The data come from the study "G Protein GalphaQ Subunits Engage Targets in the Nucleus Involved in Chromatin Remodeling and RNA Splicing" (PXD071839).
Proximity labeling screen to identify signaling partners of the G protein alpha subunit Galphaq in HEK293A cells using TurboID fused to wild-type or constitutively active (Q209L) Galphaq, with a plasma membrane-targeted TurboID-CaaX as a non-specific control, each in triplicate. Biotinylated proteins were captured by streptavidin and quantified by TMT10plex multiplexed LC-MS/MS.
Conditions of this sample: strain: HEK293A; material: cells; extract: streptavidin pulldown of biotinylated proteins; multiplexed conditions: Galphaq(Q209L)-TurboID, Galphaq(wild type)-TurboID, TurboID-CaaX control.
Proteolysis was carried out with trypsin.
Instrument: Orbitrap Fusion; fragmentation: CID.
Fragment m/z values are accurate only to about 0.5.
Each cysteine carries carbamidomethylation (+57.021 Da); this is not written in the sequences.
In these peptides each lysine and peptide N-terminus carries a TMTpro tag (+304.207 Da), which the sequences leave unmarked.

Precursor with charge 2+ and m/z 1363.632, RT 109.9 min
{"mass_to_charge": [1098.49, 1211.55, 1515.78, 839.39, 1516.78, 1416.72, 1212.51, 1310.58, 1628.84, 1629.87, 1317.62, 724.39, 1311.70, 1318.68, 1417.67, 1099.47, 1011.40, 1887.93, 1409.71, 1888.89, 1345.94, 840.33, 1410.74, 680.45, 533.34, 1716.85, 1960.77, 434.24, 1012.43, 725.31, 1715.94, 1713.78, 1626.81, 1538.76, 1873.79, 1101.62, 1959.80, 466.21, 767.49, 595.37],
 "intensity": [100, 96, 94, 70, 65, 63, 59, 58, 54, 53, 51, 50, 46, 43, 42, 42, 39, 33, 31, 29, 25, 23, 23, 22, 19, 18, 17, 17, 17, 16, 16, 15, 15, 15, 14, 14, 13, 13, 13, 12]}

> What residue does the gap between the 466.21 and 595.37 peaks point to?
Peak-to-peak difference 129.16; matches glutamate (E), residue mass 129.04.

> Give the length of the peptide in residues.
Number of residues: 21.

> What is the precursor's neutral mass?
2725.249 Da, from (m/z − 1.00728) × 2.

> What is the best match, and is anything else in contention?
EVFSSCSSEVVLSGDDEEYQR - firm

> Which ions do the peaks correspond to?
y9 at 1098.49, y10 at 1211.55, b11 at 1515.78, y6 at 839.39, b11 M+1 at 1516.78, b10 at 1416.72, y10 M+1 at 1212.51, y11 at 1310.58, b12 at 1628.84, b12 M+1 at 1629.87, b9 at 1317.62, y5 at 724.39, y11 M+1 at 1311.70, b9 M+1 at 1318.68, b10 M+1 at 1417.67, y9 M+1 at 1099.47, y8 at 1011.40, b15 at 1887.93, y12 at 1409.71, b15 M+1 at 1888.89, y6 M+1 at 840.33, y12 M+1 at 1410.74, b3 at 680.45, b2 at 533.34, b13 M+1 at 1716.85, y17 M+1 at 1960.77, b1 at 434.24, y8 M+1 at 1012.43, y5 M+1 at 725.31, b13 at 1715.94, y13 at 1538.76, b7 at 1101.62, y17 at 1959.80, y3 at 466.21, b4 at 767.49, y4 at 595.37

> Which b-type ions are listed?
b1, b2, b3, b4, b7, b9, b10, b11, b12, b13 and b15.

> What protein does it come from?
Neuroblast differentiation-associated protein AHNAK (AHNAK, Q09666), residues 103 to 123.

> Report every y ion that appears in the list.
y3, y4, y5, y6, y8, y9, y10, y11, y12, y13 and y17.